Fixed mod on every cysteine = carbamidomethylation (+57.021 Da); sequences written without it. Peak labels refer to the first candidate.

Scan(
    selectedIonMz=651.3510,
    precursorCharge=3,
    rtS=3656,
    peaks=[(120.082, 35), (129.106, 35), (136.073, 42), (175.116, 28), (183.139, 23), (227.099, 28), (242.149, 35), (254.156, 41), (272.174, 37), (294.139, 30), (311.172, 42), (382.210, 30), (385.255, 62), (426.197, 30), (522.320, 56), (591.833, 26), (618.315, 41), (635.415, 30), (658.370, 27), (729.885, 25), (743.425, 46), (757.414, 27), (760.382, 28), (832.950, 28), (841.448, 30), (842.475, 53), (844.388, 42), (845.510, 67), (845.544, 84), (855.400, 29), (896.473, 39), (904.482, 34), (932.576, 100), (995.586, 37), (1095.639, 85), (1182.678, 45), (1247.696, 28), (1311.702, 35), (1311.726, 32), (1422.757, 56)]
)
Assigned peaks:
175.116	y1
385.255	y3
522.320	y4
635.415	y5
845.544	y7
932.576	y8
1095.639	y9
1182.678	y10
591.833	y10^2+
1311.702	y11
242.149	b3
832.950	b16^2+
1422.757	y12-17
311.172	b4-18
136.073	imm Y
Peptide: GALSLAQESYSPLLHPLR, 0.99
Modifications: none
Molecular formula: C88H142N24O26
Calculated mass: 1951.0527 Da
Explained intensity: 46%
Bonds covered: 11 of 17
Species: Pan troglodytes
Measured neutral mass: 1951.031 Da
Order not fixed by the main ion series: G1-L3, S4-Q7, P12-L13

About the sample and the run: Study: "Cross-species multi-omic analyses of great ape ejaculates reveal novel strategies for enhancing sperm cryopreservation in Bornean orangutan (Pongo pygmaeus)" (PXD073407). The study's record names Pan troglodytes and Pongo pygmaeus. Experimental condition: material: sperm cells. Cleaved with trypsin. The data come from Orbitrap Fusion.